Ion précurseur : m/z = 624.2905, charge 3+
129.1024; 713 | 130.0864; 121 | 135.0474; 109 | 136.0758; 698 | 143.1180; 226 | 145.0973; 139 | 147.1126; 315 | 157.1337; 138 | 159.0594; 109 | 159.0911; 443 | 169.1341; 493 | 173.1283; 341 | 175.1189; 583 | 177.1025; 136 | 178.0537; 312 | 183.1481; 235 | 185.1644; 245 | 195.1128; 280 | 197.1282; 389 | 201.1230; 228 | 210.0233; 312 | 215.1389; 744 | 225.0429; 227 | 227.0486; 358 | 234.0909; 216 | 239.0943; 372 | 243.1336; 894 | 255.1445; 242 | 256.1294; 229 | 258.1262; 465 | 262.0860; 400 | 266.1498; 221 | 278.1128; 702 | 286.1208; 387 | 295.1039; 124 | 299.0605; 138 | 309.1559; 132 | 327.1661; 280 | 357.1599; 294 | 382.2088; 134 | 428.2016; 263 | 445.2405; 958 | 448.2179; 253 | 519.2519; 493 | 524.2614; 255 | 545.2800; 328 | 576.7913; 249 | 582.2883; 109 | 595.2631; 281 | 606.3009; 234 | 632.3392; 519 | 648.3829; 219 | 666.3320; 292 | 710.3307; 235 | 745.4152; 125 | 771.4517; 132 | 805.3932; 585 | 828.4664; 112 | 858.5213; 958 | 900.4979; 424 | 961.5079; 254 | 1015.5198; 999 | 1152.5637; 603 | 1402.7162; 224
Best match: TC[Carbamidomethyl]PGTAMHN[Deamidated]EIISWPR
Chance of being right: 0.90
PTMs: carbamidomethylation on C2 and deamidation on N9
Elemental formula: C80H123N23O25S2
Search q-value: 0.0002
Organism: Dreissena polymorpha
Measured neutral mass: 1869.850 Da
Assignments: W immonium at 159.0911; y1 at 175.1189; a2 at 234.0909; y2-NH3 at 255.1445; int(PGT) at 256.1294; b2 at 262.0860; int(PGTA) at 327.1661; y4 at 545.2800; y9^2+ at 576.7913; int(PGTAMH) at 595.2631; y6 at 771.4517; y14^2+ at 805.3932; y7 at 900.4979; y8 at 1015.5198; y9 at 1152.5637

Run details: Sample origin: Dreissena polymorpha. Cleavage enzyme: trypsin. Data acquired on Q Exactive HF.